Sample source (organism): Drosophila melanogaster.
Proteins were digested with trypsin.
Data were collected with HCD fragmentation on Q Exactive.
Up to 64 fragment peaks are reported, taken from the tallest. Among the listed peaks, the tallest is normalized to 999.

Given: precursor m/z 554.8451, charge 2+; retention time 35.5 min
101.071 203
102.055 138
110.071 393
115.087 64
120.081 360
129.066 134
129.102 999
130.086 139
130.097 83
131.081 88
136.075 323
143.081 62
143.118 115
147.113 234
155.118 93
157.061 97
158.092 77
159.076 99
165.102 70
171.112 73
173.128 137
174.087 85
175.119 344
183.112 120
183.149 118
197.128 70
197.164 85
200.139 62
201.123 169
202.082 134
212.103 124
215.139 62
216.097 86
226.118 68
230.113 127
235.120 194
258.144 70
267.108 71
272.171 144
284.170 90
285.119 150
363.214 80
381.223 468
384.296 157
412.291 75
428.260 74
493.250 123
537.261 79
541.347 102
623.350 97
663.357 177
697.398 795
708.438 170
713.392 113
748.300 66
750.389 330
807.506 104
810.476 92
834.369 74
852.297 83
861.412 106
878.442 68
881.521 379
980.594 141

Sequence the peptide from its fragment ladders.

Precursor at m/z 554.8451 and 2+, hence neutral mass 1107.676 Da.

Beginning at water plus a proton (19.018), read the y ions from the C-terminus:
y1 175.119: +156.101 = R
y2 272.171: +97.052 = P
y ion 697.398: +425.227 = a gap (residues unknown)
y ion 810.476: +113.078 = L/I
y ion 881.521: +71.045 = A
y ion 980.594: +99.073 = V
From the last y ion to the intact peptide (MH+): 128.09 = K

What the steps support is KVAL[425.227 Da]PR; they leave the rest open. I and L are not distinguished.

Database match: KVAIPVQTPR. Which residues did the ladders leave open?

PVQT accounts for the 425.227 gap (calc. 425.227).
The whole peptide comes to 1107.676 Da, against 1107.676 measured.

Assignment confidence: confident
Assignments:
697.398 → y6
881.521 → y8
175.119 → y1
101.071 → immonium Q
384.296 → a4
272.171 → y2
980.594 → y9
810.476 → y7
158.092 → y1-NH3
412.291 → b4